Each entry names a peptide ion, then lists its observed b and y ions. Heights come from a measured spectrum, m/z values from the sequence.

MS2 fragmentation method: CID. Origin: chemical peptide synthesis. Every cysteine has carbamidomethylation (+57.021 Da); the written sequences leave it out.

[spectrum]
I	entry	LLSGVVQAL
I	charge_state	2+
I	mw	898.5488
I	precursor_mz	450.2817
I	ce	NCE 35
m/z|intensidade|atribuição
132.102|7|y1
203.139|11|y2
227.175|6|b2
314.207|9|b3
331.198|29|y3
371.229|90|b4
430.266|94|y4
470.297|100|b5
529.334|1|y5
569.366|39|b6
586.356|2|y6
673.388|9|y7
697.424|26|b7
768.461|40|b8
786.472|3|y8

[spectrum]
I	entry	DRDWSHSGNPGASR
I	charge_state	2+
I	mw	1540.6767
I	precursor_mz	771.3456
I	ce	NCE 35
m/z|intensidade|atribuição
272.135|7|b2
333.188|2|y3
387.162|19|b3
442.686|1|b7^2
471.197|2|b8^2
487.262|18|y5
528.218|3|b9^2
573.242|2|b4
578.268|2|y11^2
601.305|2|y6
605.255|3|b11^2
640.774|4|b12^2
658.327|8|y7
684.290|5|b13^2
713.832|100|y13^2
745.359|12|y8
797.333|4|b6
882.418|11|y9
941.386|1|b8
969.450|10|y10
1055.429|14|b9
1155.529|27|y11
1270.556|7|y12
1280.540|2|b12
1367.572|3|b13

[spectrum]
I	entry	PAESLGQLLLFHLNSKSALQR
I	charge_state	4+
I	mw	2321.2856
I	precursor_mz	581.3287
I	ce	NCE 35
m/z|intensidade|atribuição
169.097|2|b2
175.119|1|y1
244.153|2|y4^2
287.669|2|y5^2
298.140|7|b3
303.178|2|y2
339.533|1|y9^3
351.716|3|y6^2
385.172|5|b4
395.233|5|y7^2
416.262|6|y3
434.242|7|y11^3
452.254|8|y8^2
471.937|13|y12^3
487.299|6|y4
498.256|9|b5
508.796|5|y9^2
509.632|15|y13^3
547.326|14|y14^3
555.277|8|b6
574.331|15|y5
609.020|13|y16^3
612.672|3|b17^3
636.351|4|b18^3
646.714|11|y17^3
650.860|33|y11^2
653.861|3|b12^2
674.046|4|b19^3
675.725|14|y18^3
683.336|21|b7
702.426|5|y6
707.402|100|y12^2
710.403|4|b13^2
716.732|4|b20^3
718.739|26|y19^3
742.418|14|y20^3
763.944|65|y13^2
767.425|5|b14^2
789.458|4|y7
796.420|22|b8
810.941|2|b15^2
820.486|30|y14^2
874.988|2|b16^2
884.515|3|y15^2
903.501|5|y8
909.504|8|b9
913.026|10|y16^2
918.504|1|b17^2
954.023|1|b18^2
1013.084|2|y18^2
1016.585|3|y9
1022.588|2|b10

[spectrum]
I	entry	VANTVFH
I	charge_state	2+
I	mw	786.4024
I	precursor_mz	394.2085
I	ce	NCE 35
m/z|intensidade|atribuição
156.077|3|y1
171.113|36|b2
285.156|7|b3
303.145|9|y2
309.156|6|y5^2
344.674|2|y6^2
386.203|50|b4
402.214|8|y3
485.272|7|b5
503.261|14|y4
617.304|100|y5
688.341|15|y6

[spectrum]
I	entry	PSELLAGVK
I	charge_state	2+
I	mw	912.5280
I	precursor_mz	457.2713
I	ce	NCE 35
m/z|intensidade|atribuição
147.113|10|y1
185.092|36|b2
246.181|2|y2
303.203|20|y3
314.135|25|b3
374.240|24|y4
408.745|13|y8^2
427.219|32|b4
487.324|36|y5
540.303|7|b5
600.408|41|y6
611.340|15|b6
668.361|7|b7
729.451|100|y7
767.430|8|b8
816.483|98|y8

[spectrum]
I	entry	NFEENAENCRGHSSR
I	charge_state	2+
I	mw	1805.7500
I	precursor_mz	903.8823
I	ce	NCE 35
m/z|intensidade|atribuição
262.119|5|b2
349.183|10|y3
391.161|7|b3
430.201|3|y7^2
486.242|17|y4
487.223|35|y8^2
520.204|5|b4
543.263|57|y5
551.744|7|y9^2
587.263|20|y10^2
634.247|3|b5
644.284|88|y11^2
661.265|3|b11^2
699.365|17|y6
705.284|8|b6
708.805|100|y12^2
729.794|10|b12^2
773.327|23|y13^2
816.826|12|b14^2
834.326|12|b7
846.861|20|y14^2
859.395|25|y7
973.438|28|y8
1102.481|2|y9
1108.400|3|b9
1173.518|2|y10
1264.501|22|b10
1321.523|8|b11
1458.582|3|b12
1545.614|2|b13
1632.646|8|b14

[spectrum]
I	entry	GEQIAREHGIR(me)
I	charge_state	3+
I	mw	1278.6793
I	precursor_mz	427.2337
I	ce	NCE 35
m/z|intensidade|atribuição
187.071|10|b2
189.135|3|y1
248.653|4|y4^2
302.219|1|y2
315.130|10|b3
359.240|70|y3
391.225|10|y6^2
392.701|2|b7^2
461.230|6|b8^2
483.286|58|y8^2
489.741|2|b9^2
496.299|4|y4
546.283|1|b10^2
547.315|100|y9^2
625.342|3|y5
784.395|2|b7

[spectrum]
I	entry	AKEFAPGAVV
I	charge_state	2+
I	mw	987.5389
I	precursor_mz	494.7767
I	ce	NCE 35
m/z|intensidade|atribuição
200.139|5|b2
217.155|12|y2
329.182|9|b3
345.213|2|y4
386.703|11|b8^2
436.237|71|b9^2
442.266|97|y5
459.258|8|y9^2
476.250|79|b4
513.303|34|y6
547.287|100|b5
644.340|4|b6
660.372|4|y7
701.362|3|b7
772.399|36|b8
789.414|10|y8
871.467|55|b9

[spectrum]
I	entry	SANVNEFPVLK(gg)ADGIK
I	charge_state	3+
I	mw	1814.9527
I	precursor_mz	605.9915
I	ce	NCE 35
m/z|intensidade|atribuição
273.119|4|b3
317.218|5|y3
372.188|10|b4
373.214|4|y6^2
432.245|2|y4
486.231|2|b5
503.282|7|y5
527.816|26|y9^2
615.273|2|b6
657.346|3|b11^2
665.872|11|y11^2
692.865|1|b12^2
722.893|57|y12^2
745.420|9|y6
750.378|1|b13^2
762.342|4|b7
772.428|48|y13^2
778.889|2|b14^2
829.449|100|y14^2
858.504|5|y7
859.394|3|b8
864.968|3|y15^2
957.573|2|y8
958.463|1|b9
1054.625|6|y9